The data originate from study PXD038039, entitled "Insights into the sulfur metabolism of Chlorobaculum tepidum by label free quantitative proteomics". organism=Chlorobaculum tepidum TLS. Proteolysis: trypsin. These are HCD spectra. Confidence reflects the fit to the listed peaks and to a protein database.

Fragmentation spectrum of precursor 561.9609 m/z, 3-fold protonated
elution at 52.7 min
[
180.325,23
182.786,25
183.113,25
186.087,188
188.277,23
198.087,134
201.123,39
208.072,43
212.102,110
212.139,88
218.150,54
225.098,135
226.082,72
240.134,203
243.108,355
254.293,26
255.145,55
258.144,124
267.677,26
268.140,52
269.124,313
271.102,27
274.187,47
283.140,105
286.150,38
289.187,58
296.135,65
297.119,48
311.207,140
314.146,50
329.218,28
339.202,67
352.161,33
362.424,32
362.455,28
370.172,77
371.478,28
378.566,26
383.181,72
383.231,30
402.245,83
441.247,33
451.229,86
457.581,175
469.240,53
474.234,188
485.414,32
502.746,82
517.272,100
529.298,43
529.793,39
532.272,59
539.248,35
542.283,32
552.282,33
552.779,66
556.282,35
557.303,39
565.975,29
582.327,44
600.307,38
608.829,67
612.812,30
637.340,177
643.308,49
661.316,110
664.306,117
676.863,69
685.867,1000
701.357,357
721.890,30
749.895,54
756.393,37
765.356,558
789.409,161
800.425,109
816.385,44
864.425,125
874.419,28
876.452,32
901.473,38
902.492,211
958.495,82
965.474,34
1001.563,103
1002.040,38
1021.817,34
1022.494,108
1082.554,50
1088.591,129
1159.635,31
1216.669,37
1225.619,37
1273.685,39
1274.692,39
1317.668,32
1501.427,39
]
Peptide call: ANGAPGGASVIKEQDAAK
Assignment confidence: 0.99
Runners-up: none
Chemical formula: C70H118N22O26
Precursor error: +1.3 ppm
Bond coverage: 14 of 17
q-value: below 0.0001
Source protein: Photosystem P840 reaction center, large subunit (CT2020, Q8KAY0)
Protein's organism: Chlorobaculum tepidum
Stretches of unproven order: A1-N2, Q14-D15, A17-K18
Ion assignments:
b_2	186.09
y_2-NH3	201.12
int PGG	212.10
y_2	218.15
b_3-H2O	225.10
b_3-NH3	226.08
b_3	243.11
int GAPG	283.14
a_4	286.15
y_3	289.19
b_4-H2O	296.14
b_4-NH3	297.12
b_4	314.15
int PGGAS	370.17
int PGGASV	469.24
y_5	532.27
precursor-NH3+++	556.28
y_12++	608.83
y_13++	637.34
y_6-H2O	643.31
y_6	661.32
y_14-H2O++	676.86
y_14++	685.87
y_16++	749.90
b_10-NH3	765.36
y_7	789.41
y_8	902.49
y_9	1001.56
y_10	1088.59
y_11	1159.64
y_13	1273.69
y_13 M+1	1274.69
Likely interfering peptide: VGTVTM[Oxidation]DQVR, 2+, precursor 561.28. Ions: b_3 258.14, y_2 274.19, y_3 402.25, y_4 517.27, y_5 664.31, y_7 864.43, y_8 965.47, y_9 1022.49